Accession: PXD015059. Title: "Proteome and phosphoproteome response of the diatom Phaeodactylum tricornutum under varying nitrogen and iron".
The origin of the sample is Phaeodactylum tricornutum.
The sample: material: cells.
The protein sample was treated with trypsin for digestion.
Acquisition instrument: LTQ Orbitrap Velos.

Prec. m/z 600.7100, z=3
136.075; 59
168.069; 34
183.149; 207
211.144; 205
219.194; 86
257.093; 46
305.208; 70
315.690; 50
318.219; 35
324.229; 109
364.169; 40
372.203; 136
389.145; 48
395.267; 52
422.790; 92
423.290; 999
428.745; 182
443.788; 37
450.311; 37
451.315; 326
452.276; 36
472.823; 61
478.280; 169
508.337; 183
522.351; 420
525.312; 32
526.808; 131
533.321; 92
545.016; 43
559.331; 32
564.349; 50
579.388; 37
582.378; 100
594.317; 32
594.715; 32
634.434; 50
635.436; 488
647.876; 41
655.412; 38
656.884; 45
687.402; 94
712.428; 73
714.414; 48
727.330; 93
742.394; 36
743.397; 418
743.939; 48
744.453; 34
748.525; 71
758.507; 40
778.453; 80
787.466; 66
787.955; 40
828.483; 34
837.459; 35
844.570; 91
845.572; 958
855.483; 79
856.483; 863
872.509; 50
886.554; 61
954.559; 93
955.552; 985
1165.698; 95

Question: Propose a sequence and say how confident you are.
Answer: {"(+304.21)-FYAGLVPILAK(+304.21)": 0.99}

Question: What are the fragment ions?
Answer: 423.290: y5++; 955.552: b6; 845.572: y5; 856.483: b5; 635.436: y3; 522.351: y2; 743.397: b4; 451.315: y1; 183.149: internal PI-CO; 211.144: internal PI; 324.229: internal PIL; 1165.698: b8; 748.525: y4; 472.823: y6++; 136.075: imm(Y); 452.276: b1; 318.219: y3++; 828.483: a5

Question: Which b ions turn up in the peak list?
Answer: b1, b4, b5, b6 and b8.

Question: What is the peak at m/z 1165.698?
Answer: You are looking at b8 at m/z 1165.698, which corresponds to the first 8 residues (FYAGLVPI), charge 1+.

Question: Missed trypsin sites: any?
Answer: The peptide contains none.